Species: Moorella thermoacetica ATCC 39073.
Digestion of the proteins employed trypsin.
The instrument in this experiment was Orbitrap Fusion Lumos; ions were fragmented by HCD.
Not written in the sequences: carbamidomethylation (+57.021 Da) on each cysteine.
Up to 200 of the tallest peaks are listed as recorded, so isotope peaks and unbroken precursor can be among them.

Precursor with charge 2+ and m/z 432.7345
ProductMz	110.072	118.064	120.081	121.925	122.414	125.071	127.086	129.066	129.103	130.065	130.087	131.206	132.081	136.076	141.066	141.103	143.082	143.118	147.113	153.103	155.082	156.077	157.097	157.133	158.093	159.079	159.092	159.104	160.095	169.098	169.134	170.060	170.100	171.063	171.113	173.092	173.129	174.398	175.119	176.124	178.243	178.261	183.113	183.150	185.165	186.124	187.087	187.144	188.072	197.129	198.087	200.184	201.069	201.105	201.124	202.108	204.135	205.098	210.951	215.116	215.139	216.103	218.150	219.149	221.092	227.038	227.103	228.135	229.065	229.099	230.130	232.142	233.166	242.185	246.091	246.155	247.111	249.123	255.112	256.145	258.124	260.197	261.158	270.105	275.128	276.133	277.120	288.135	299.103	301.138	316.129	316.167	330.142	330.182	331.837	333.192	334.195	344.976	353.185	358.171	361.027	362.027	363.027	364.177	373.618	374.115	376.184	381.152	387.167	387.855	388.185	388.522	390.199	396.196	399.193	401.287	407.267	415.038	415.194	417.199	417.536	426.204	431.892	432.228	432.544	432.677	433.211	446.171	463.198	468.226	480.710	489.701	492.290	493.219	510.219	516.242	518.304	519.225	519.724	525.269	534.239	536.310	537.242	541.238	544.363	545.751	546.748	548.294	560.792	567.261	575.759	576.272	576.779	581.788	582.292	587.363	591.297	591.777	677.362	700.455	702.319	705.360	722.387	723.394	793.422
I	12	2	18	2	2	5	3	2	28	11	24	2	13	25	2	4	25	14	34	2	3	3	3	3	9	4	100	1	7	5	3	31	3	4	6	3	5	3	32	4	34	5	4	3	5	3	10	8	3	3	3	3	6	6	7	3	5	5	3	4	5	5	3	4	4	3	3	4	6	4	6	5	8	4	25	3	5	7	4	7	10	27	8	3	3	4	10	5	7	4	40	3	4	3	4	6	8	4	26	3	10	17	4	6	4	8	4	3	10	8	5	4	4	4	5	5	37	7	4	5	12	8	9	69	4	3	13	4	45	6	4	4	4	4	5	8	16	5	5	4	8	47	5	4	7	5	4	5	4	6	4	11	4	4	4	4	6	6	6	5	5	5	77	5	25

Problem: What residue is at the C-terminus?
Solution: K (lysine).

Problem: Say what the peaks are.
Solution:
147.113,y_1
260.197,y_2
407.267,y_3
536.310,y_4
722.387,y_5
793.422,y_6
143.082,b_2
129.103,y_1-H2O
130.087,y_1-NH3
242.185,y_2-H2O
705.360,y_5-NH3
353.185,y_5-NH3++
125.071,b_2-H2O
387.167,int. AWE
463.198,int. WEF
534.239,int. AWEF
120.081,immonium F
159.092,immonium W
160.095,immonium W iso1
723.394,y_5 iso1

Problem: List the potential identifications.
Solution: AAWEFIK (0.99)

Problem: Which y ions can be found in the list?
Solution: y1, y2, y3, y4, y5 and y6.

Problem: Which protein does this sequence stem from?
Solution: Carbohydrate ABC transporter substrate-binding protein, CUT1 family (Moth_1484, Q2RIE5), residues 338 to 344; it is shared, with other genes numbering 3.

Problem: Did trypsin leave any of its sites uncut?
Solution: Zero missed sites.